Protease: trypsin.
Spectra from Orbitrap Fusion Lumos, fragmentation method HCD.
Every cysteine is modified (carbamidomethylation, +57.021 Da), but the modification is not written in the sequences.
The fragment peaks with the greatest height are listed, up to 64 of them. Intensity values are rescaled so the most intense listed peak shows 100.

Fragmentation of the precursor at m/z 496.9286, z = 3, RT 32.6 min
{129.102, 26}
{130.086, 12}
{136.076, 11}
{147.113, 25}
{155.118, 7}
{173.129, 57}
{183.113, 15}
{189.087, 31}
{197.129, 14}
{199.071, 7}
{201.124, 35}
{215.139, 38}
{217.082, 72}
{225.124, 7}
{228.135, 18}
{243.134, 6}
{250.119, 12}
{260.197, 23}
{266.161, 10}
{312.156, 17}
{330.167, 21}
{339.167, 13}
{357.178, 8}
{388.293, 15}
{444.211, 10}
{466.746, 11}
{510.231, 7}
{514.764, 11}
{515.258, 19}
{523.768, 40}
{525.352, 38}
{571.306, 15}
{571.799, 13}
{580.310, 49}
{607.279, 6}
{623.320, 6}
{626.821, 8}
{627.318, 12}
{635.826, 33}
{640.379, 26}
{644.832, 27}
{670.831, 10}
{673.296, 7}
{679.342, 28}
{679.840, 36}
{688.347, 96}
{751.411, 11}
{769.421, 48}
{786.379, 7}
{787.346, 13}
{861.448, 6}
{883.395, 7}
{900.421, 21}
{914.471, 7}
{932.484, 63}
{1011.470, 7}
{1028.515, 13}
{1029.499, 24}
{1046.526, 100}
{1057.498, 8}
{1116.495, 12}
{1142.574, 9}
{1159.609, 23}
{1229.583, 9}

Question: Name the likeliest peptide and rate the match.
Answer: LSEINYEDHKLK (99%)

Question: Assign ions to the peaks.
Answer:
129.102 → y1-H2O
130.086 → y1-NH3
136.076 → Y immonium
147.113 → y1
173.129 → a2
183.113 → b2-H2O
189.087 → int SE-CO
199.071 → int SE-H2O
201.124 → b2
215.139 → int EI-CO
217.082 → int SE
225.124 → int EI-H2O
228.135 → int IN
243.134 → int EI
260.197 → y2
266.161 → int HK
312.156 → b3-H2O
330.167 → b3
339.167 → int EIN-H2O
357.178 → int EIN
388.293 → y3
444.211 → int SEIN
466.746 → y7++
510.231 → int EDHK
514.764 → y8-H2O++
515.258 → y8-NH3++
523.768 → y8++
525.352 → y4
571.306 → y9-H2O++
571.799 → y9-NH3++
580.310 → y9++
635.826 → y10-H2O++
640.379 → y5
644.832 → y10++
679.342 → y11-H2O++
679.840 → y11-NH3++
688.347 → y11++
751.411 → y6-H2O
769.421 → y6
914.471 → y7-H2O
932.484 → y7
1028.515 → y8-H2O
1029.499 → y8-NH3
1046.526 → y8
1159.609 → y9
1229.583 → b10

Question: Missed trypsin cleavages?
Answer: Cleavage did not occur after K10; the total is 1.

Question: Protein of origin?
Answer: Complement C2 (C2, F6YJW2), residues 841 to 852 (not unique: other genes encoding it, 1).